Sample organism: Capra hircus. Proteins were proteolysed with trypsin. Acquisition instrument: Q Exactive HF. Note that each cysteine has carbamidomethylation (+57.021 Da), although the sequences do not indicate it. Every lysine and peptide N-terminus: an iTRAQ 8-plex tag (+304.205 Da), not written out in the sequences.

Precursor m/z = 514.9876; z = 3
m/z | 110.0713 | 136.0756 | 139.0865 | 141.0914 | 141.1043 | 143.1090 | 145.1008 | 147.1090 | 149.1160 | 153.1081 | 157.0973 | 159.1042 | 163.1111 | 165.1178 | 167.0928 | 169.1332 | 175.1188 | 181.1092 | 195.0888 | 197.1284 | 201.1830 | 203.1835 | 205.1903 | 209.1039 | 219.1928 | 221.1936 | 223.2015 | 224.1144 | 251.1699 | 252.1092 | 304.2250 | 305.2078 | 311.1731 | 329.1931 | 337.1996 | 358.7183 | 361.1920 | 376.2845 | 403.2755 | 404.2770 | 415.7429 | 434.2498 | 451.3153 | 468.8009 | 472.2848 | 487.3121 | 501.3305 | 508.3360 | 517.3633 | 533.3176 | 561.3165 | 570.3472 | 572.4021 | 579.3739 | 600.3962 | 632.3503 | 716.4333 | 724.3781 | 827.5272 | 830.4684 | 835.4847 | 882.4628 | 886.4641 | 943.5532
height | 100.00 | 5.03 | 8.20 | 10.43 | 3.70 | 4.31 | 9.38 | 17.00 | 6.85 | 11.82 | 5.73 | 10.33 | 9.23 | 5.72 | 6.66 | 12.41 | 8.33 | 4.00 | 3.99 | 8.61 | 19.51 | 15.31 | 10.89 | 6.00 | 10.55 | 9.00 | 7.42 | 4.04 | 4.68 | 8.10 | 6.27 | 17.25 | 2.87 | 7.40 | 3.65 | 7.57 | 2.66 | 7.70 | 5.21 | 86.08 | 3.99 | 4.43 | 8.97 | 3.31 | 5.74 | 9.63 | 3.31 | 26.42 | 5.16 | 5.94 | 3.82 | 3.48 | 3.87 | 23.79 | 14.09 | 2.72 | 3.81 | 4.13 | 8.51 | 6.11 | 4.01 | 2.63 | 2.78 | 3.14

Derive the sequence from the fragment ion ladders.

The precursor has m/z 514.9876 and charge 3+, which gives a neutral mass of 1541.941 Da.

Reading the y ions from the C-terminus, with water plus a proton (19.018) as the start:
y1 451.3153: +432.2975 = K(+304.21)
y2 508.3360: +57.0207 = G
y3 579.3739: +71.0379 = A
y4 716.4333: +137.0594 = H
y? 830.4684: +114.0351 = possibly N, or G + G
y? 943.5532: +113.0848 = L/I
What remains between the final y ion and the whole peptide (MH+)? 599.40 = a stretch that the mass alone does not identify

Here is the b series, read from the N-terminus and starting from a proton (1.007):
b1 404.2770: +403.2697 = V with the terminal +304.21
b2 501.3305: +97.0535 = P
b3 600.3962: +99.0657 = V
b? 827.5272: +227.1310 = tentatively A + R, or L/I + N, or Q + V, order unknown

These singly charged ions give only part of the sequence: VPVL[114.0351 Da]HAGK. L is written for L/I.

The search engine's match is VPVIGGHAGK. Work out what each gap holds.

GG accounts for the 114.0351 gap (calc. 114.043).
The peptide's calculated mass is 1541.950 Da.

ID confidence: 99%
What each peak is:
110.0713  Imm-H
169.1332  PV-CO internal
181.1092  HA-CO internal
197.1284  PV internal
209.1039  HA internal
252.1092  GGH internal
358.7183  y4++
376.2845  a1
404.2770  b1
415.7429  y6++
451.3153  y1
472.2848  y7++
501.3305  b2
508.3360  y2
570.3472  y9++
572.4021  a3
579.3739  y3
600.3962  b3
716.4333  y4
827.5272  b6
830.4684  y6
943.5532  y7